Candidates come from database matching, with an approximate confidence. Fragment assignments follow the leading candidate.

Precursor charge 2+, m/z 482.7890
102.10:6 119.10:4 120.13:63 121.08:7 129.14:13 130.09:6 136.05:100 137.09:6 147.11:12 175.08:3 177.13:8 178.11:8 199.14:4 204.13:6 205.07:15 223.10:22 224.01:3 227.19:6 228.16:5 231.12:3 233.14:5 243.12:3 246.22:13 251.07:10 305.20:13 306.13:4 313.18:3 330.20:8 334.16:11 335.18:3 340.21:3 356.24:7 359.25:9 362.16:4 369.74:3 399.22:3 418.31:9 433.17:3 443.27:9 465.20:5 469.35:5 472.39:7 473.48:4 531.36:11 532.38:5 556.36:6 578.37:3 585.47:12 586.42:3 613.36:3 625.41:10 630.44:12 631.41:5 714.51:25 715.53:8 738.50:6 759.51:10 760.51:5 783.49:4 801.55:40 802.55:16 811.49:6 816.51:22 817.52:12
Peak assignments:
y(1)	147.11
y(2)	246.22
y(3)	359.25
y(4)	472.39
y(5)	585.47
y(6)	714.51
y(7)	801.55
b(2)	251.07
y(1)-18	129.14
y(7)-18	783.49
b(2)-18	233.14
b(3)-18	362.16
a(2)	223.10
a(5)	578.37
y(5) 13C	586.42
y(6) 13C	715.53
y(7) 13C	802.55
Sequence: YSELLIVK - 0.99
Modified residues: none | Elemental formula: C46H77N9O13 | Precursor mass error: -0.7 ppm | Protein match: Fimbrial assembly family protein (Ccel_2407, B8I5K1) | Location: 289-296 | Protein's organism: Ruminiclostridium cellulolyticum | Observed mass: 963.563 Da

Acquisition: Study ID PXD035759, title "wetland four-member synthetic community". Recorded for this sample: organism: Ruminiclostridium cellulolyticum + Desulfovibrio vulgaris + Methanospirillum hungatei + Methanosaeta concilii; strain: H10 + Hildenborough + JF-1 + GP6; material: cells (quad-culture cell pellet); medium: modified VM medium with 10 g/L cellulose. Proteins were proteolysed with trypsin. MS2 spectra: HCD, acquired on LTQ Orbitrap Elite. Fragments were measured at unit resolution, so match them within 0.5 m/z.